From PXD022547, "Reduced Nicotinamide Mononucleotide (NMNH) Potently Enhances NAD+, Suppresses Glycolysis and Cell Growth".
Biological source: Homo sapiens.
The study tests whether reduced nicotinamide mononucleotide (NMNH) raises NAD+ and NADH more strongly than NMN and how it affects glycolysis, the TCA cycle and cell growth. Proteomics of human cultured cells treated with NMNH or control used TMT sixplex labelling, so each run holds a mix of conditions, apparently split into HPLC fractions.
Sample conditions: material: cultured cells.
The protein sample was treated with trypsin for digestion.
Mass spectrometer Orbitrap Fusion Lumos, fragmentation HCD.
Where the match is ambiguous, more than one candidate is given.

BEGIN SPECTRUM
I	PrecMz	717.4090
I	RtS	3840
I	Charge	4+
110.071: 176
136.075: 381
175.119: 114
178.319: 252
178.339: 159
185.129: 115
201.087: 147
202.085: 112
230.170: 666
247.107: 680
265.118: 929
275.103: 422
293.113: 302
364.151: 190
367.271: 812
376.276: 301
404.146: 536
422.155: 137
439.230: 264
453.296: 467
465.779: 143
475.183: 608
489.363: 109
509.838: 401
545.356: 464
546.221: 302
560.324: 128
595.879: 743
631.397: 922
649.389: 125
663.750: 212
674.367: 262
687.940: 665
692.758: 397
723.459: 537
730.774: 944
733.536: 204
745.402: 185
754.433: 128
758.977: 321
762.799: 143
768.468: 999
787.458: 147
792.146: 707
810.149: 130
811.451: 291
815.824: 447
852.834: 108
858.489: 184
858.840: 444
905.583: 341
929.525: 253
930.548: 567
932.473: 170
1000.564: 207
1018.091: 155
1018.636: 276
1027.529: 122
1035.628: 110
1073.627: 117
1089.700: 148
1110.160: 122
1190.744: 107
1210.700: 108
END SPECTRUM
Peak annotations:
376.276 → y1 +K(+229.16)
733.536 → y2 +K(+229.16)
367.271 → y2++
905.583 → y4 +GD
453.296 → y4++
509.838 → y5++ +L
1089.700 → y6 +A
545.356 → y6++
1190.744 → y7 +T
595.879 → y7++
631.397 → y8++ +A
687.940 → y9++ +L
723.459 → y10++ +A
758.977 → y11++ +A
663.750 → y13+++ +K(+229.16)D
692.758 → y14+++ +S
730.774 → y15+++ +N
768.468 → y16+++ +L
792.146 → y17+++ +A
815.824 → y18+++ +A
858.840 → y19+++ +E
293.113 → b2 +EY
422.155 → b3 +E
275.103 → b2-H2O
404.146 → b3-H2O
475.183 → b4-H2O
546.221 → b5-H2O
265.118 → a2
185.129 → AL internal
201.087 → EA internal
364.151 → YEA internal
560.324 → SK(+229.16)D internal
674.367 → NSK(+229.16)D internal
136.075 → Imm-Y
230.170 → intact tag
Match: EYEAALNSK(+229.16)DAALATALGDK(+229.16)K(+229.16)
Chance of being right: 99%
Mods: a TMT 6/10/11-plex tag on K9, a TMT 6/10/11-plex tag on K20 and a TMT 6/10/11-plex tag on K21
Intensity explained: 74%
Backbone bonds with an ion: 17 of 20
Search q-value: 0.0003
Measured neutral mass: 2865.607 Da
Order not fixed by the main ion series: E1-Y2, K9-D10, G18-D19